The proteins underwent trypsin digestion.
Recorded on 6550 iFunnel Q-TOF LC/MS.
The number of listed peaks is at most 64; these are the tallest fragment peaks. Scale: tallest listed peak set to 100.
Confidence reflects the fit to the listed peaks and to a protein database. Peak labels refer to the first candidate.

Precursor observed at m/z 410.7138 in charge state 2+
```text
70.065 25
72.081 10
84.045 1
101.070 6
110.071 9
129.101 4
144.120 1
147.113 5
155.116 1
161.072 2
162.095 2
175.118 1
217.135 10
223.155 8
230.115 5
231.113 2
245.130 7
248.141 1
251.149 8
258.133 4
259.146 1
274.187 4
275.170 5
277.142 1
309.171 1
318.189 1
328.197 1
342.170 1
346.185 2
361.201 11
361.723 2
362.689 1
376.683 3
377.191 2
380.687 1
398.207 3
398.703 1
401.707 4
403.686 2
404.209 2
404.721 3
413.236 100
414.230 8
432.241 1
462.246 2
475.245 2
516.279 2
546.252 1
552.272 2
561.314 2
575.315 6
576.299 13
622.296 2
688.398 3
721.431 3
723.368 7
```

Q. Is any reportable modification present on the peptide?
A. No, none.

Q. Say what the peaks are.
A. 147.113 is y1 | 275.170 is y2 | 404.209 is y3 | 475.245 is y4 | 576.299 is y5 | 723.368 is y6 | 245.130 is b2 | 546.252 is b5 | 129.101 is y1-H2O | 217.135 is a2 | 401.707 is precursor-H2O²⁺ | 70.065 is P immonium | 84.045 is E-H2O immonium | 101.070 is Q immonium

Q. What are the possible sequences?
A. PFTAEQK (99%)

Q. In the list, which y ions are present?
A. y1, y2, y3, y4, y5 and y6.

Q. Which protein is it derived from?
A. Small ribosomal subunit protein uS15 (rpsO, G4T3D8), residues 2 to 8.

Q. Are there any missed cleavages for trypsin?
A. Zero missed sites.